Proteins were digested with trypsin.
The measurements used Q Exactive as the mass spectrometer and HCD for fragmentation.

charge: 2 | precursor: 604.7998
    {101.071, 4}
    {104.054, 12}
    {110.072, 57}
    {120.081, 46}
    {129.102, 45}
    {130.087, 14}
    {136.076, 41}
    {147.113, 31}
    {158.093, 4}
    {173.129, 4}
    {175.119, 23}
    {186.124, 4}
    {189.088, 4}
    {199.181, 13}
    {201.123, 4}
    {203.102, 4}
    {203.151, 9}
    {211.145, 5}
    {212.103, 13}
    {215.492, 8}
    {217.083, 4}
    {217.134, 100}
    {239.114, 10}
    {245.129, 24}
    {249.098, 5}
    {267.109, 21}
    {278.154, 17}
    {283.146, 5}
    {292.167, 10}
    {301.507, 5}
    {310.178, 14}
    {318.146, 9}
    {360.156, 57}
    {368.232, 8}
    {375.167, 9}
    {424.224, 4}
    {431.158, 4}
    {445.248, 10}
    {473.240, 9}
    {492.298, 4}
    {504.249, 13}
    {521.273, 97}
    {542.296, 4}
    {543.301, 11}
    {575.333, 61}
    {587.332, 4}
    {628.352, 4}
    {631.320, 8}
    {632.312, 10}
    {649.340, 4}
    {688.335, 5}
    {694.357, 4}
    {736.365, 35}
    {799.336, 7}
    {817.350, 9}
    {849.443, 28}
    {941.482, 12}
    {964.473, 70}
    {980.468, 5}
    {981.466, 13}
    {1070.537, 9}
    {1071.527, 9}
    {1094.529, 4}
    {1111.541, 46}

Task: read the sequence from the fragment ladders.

In neutral form, the 2+ precursor at m/z 604.7998 has a mass of 1207.585 Da.

With water plus a proton (19.018) as the starting point, the y ladder from the C-terminus reads:
y1 147.113: +128.095 = K
y2 310.178: +163.065 = Y
y3 424.224: +114.046 = N
y4 521.273: +97.049 = P
y5 649.340: +128.067 = Q
y6 736.365: +87.025 = S
y7 849.443: +113.078 = L/I
y8 964.473: +115.030 = D
y9 1111.541: +147.068 = F
From the last y ion to the whole peptide (MH+): 97.05 = P

The b series goes from the N-terminus, and its starting value is a proton (1.007):
b2 245.129: +244.122 = a gap consistent with F + P, or L/I + M
b3 360.156: +115.027 = D
b4 473.240: +113.084 = L/I
b6 688.335: +215.095 = a gap consistent with N + T, or Q + S

Match: PFDLSQPNYK, calculated mass 1207.587 Da. Note that the steps do not separate L from I.

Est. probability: 99%
Ions assigned:
147.113 y(1)
310.178 y(2)
424.224 y(3)
521.273 y(4)
649.340 y(5)
736.365 y(6)
849.443 y(7)
964.473 y(8)
1111.541 y(9)
245.129 b(2)
360.156 b(3)
473.240 b(4)
688.335 b(6)
129.102 y(1)-H2O
130.087 y(1)-NH3
292.167 y(2)-H2O
504.249 y(4)-NH3
632.312 y(5)-NH3
1094.529 y(9)-NH3
217.134 a(2)
445.248 a(4)
173.129 internal LS-CO
201.123 internal LS
212.103 internal PN
375.167 internal PNY
101.071 Imm-Q
120.081 Imm-F
136.076 Imm-Y